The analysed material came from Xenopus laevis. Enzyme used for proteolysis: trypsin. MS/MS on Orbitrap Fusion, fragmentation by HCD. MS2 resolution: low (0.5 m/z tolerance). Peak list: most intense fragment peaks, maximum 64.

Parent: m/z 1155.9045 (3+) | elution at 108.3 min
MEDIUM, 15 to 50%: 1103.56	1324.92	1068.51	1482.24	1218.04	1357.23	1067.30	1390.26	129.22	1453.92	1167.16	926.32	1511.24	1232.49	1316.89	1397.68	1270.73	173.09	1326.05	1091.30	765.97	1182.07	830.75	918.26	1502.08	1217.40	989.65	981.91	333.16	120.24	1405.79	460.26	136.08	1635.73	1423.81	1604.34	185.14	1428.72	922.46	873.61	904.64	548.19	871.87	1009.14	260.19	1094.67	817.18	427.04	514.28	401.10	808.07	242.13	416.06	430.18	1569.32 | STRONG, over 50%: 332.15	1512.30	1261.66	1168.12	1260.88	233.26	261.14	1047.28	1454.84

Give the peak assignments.
904.64 is y8, 1067.30 is y9, 926.32 is y15^2+, 1103.56 is y18^2+, 1217.40 is y20^2+, 1260.88 is y21^2+, 1324.92 is y22^2+, 1453.92 is y24^2+, 1511.24 is y25^2+, 261.14 is b2, 332.15 is b3, 1261.66 is b11, 129.22 is y1-H2O, 233.26 is a2, 136.08 is imm Y

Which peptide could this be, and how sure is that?
FLALDEEQSVELLQTYLQYDYRGTQESVK
ID confidence: 99%
Alternatives: -